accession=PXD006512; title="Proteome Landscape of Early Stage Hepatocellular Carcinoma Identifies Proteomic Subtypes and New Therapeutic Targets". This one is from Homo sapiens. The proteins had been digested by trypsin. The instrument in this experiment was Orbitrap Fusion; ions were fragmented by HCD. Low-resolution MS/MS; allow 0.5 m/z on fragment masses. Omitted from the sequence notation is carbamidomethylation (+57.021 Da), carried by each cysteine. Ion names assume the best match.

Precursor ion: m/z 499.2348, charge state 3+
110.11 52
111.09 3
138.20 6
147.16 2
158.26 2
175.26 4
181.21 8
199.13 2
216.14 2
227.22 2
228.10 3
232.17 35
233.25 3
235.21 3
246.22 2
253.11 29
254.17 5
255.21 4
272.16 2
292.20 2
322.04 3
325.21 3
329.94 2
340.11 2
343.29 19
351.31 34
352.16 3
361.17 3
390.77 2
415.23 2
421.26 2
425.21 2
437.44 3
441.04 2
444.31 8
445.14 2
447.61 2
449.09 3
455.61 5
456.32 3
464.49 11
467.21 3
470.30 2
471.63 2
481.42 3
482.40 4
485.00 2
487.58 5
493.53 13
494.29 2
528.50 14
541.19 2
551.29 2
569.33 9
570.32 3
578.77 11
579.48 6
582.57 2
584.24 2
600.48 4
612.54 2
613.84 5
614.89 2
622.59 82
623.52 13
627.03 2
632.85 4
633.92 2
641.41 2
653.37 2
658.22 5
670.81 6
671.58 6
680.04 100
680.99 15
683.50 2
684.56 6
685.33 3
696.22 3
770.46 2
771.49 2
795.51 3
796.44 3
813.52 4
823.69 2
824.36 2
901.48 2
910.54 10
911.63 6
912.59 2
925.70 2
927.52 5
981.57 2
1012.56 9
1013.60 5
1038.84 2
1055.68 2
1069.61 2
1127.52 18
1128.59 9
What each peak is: imm(H) at 110.11 | y1 at 175.26 | y2 at 232.17 | b2-H2O at 235.21 | b2 at 253.11 | b3 at 340.11 | y6^2 at 351.31 | y4 at 444.31 | y4 iso1 at 445.14 | y8^2 at 464.49 | parent-H2O^3 at 493.53 | y10^2 at 528.50 | b6 at 569.33 | b6 iso1 at 570.32 | y11^2 at 578.77 | y5 at 600.48 | y12^2 at 622.59 | b12^2 at 632.85 | y13^2 at 680.04 | b8 at 795.51 | y8-NH3 at 910.54 | y8-NH3 iso1 at 911.63 | y8 at 927.52
Suggested sequence: HDSTGAPETRPDGR (0.99)
PTMs: none
Molecular formula: C59H94N22O24
Calculated monoisotopic mass: 1494.6811 Da
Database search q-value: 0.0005
From protein: Succinate dehydrogenase assembly factor 1, mitochondrial (SDHAF1, A6NFY7)
Residues: 102-115
Organism: Homo sapiens
Specificity: one end was not made by the enzyme